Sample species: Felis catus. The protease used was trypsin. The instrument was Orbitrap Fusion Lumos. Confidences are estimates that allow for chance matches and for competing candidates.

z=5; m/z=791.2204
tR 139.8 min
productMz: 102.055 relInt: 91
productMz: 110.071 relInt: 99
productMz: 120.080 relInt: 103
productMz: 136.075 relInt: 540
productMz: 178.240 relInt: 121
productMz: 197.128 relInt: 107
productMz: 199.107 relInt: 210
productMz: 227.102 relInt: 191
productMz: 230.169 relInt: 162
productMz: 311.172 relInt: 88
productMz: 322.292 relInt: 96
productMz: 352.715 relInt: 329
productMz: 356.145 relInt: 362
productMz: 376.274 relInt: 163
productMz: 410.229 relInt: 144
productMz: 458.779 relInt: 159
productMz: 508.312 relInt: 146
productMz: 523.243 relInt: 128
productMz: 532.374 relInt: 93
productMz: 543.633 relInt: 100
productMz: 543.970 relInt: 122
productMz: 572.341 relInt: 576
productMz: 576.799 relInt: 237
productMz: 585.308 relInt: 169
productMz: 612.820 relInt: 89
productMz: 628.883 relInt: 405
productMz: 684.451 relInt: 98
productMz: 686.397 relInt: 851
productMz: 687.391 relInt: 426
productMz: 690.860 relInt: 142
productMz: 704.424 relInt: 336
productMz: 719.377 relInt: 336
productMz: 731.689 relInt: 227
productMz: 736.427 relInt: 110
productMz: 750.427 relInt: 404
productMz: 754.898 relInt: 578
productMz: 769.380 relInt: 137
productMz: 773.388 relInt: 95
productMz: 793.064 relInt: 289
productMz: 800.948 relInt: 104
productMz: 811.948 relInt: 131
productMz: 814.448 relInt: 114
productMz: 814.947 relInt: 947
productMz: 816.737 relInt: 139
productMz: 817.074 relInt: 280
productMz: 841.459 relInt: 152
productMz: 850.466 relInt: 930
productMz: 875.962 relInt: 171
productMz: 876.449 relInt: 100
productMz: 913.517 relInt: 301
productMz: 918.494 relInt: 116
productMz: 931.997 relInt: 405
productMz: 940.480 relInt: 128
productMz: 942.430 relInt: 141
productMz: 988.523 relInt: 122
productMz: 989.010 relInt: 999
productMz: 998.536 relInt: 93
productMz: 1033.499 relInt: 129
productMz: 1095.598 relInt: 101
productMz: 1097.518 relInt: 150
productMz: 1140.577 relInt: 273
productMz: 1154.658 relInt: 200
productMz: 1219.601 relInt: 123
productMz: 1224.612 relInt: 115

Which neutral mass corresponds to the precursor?
The neutral mass is 3951.066 Da, from (m/z − 1.00728) × 5.

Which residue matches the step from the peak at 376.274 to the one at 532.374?
For a gap of 156.100, the match is arginine (R), with residue mass 156.101.

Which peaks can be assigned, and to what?
376.274: y1 +K(tmt)
532.374: y2 +R
704.424: y4 +GD
352.715: y4 2+
410.229: y5 2+ +N(deam)
1095.598: y7 +IY
612.820: y8 2+ +E
719.377: y11 2+ +GGV
754.898: y12 2+ +A
875.962: y14 2+ +EI
940.480: y15 2+ +E
989.010: y16 2+ +P
458.779: b4 2+
508.312: b5 2+ +V
572.341: b6 2+ +Q
628.883: b7 2+ +I
686.397: b8 2+ +D
750.427: b9 2+ +Q
814.947: b10 2+ +E
850.466: b11 2+ +A
931.997: b12 2+ +Y
687.391: y4-NH3
841.459: b11-H2O 2+
199.107: internal-PE-CO
227.102: internal-PE
356.145: internal-PEE
102.055: immonium E
136.075: immonium Y
230.169: cleaved tag

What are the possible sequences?
(tmt)-K(tmt)DVDVQIDQEAYLPEEIAGGVEIYN(deam)GDRK(tmt)
Posterior probability: 98%